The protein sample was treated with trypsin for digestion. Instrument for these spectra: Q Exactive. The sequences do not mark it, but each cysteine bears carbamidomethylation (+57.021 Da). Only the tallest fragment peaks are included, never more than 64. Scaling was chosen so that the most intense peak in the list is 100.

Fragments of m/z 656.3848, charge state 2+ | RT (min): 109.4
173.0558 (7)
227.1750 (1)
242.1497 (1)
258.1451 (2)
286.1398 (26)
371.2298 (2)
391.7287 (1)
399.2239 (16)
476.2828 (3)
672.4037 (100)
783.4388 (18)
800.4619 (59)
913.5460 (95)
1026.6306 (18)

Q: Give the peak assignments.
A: 173.06 [b1]; 227.18 [int. LL]; 242.15 [int. LQ]; 258.15 [a2]; 286.14 [b2]; 371.23 [a3]; 391.73 [y7-H2O²⁺]; 399.22 [b3]; 476.28 [y4]; 672.40 [y6]; 783.44 [y7-NH3]; 800.46 [y7]; 913.55 [y8]; 1026.63 [y9]

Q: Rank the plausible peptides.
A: [Carbamyl]-ELLLQPVTISR
How sure: very likely, 90%

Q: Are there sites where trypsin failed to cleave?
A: There are none.